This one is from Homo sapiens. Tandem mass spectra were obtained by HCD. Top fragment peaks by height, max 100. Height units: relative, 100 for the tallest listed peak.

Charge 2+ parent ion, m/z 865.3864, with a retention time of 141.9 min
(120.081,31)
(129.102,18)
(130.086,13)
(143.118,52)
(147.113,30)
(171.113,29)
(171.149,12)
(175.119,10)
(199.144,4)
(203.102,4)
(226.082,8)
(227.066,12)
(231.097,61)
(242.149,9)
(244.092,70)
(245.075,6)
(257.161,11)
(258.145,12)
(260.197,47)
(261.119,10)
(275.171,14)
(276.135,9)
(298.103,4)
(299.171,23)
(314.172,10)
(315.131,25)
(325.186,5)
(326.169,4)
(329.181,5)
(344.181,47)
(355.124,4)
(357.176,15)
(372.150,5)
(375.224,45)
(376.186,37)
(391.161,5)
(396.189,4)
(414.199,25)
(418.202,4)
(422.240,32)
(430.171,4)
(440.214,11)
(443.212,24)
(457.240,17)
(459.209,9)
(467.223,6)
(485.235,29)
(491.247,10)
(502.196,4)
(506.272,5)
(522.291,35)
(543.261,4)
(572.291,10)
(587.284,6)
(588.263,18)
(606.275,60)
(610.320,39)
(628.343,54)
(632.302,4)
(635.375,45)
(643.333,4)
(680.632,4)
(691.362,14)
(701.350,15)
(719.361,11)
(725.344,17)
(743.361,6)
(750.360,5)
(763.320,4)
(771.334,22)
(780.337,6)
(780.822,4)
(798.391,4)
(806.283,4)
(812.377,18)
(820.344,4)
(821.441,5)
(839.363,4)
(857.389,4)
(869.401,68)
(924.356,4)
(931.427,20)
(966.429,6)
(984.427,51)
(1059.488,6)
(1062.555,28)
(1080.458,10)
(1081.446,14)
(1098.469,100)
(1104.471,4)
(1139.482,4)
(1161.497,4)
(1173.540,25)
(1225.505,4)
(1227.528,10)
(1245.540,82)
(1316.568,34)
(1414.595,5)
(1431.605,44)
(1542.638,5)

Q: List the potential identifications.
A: GIQDAFNDGSDSTFQK
Reliability: firm, 99%
Runners-up: none found

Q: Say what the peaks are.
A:
y(10): 1098.469
y(11): 1245.540
internal QD: 244.092
y(8): 869.401
a(2): 143.118
y(9): 984.427
y(13): 1431.605
y(5): 610.320
y(12): 1316.568
y(3): 422.240
imm F: 120.081
y(1): 147.113
b(2): 171.113
b(5): 485.235
b(4): 414.199
internal QDA: 315.131
b(3): 299.171
y(14)-18(2+): 771.334
y(1)-18: 129.102
y(7): 812.377
a(5): 457.240
y(6): 725.344
internal IQD: 357.176
y(10)-17: 1081.446
y(2): 275.171
y(1)-17: 130.086
y(2)-17: 258.145
y(2)-18: 257.161
y(10)-18: 1080.458
y(11)-18: 1227.528
internal IQ: 242.149
internal FQ: 276.135
b(5)-18: 467.223
y(14)(2+): 780.337
y(14)-17: 1542.638
b(6): 632.302
b(4)-18: 396.189